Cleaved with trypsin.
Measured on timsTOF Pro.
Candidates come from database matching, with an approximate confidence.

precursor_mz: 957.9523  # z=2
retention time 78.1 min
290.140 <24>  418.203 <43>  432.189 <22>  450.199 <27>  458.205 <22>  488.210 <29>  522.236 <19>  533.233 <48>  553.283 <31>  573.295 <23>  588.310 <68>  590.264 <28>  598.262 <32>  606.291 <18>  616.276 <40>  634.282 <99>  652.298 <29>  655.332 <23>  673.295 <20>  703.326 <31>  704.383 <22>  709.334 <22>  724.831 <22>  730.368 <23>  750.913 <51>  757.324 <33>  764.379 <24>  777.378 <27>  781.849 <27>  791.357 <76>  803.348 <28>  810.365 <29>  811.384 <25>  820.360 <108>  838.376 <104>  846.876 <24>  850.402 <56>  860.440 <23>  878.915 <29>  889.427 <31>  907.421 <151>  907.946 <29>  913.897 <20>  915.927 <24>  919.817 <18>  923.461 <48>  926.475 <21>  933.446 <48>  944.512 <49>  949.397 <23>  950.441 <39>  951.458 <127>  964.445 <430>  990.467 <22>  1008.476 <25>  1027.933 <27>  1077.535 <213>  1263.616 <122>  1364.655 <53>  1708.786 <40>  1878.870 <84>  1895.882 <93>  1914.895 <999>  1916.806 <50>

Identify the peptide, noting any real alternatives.
TGGFSTTWIGGFDAVQDR (confident, 99%)

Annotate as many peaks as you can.
418.203 -> y3, 432.189 -> b5-H2O, 450.199 -> b5, 533.233 -> b6-H2O, 588.310 -> y5, 634.282 -> b7-H2O, 652.298 -> b7, 703.326 -> y6, 724.831 -> y13-NH3++, 820.360 -> b8-H2O, 838.376 -> b8, 850.402 -> y7, 878.915 -> y16++, 889.427 -> y8-H2O, 907.421 -> y8, 923.461 -> a9, 933.446 -> b9-H2O, 951.458 -> b9, 964.445 -> y9, 990.467 -> b10-H2O, 1008.476 -> b10, 1077.535 -> y10, 1263.616 -> y11, 1364.655 -> y12, 1914.895 -> precursor

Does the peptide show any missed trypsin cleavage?
No.

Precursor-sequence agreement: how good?
Error in ppm: -0.4 (calculated m/z 957.9527).

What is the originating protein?
C-type lectin domain-containing protein (LOC118941156, A0A8C7V0I6, Oncorhynchus mykiss), residues 108 to 125; number of other genes with the same peptide: 7.

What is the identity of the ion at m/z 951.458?
Ion: b9. m/z: 951.458. Corresponds to the first 9 residues (TGGFSTTWI), charge 1+.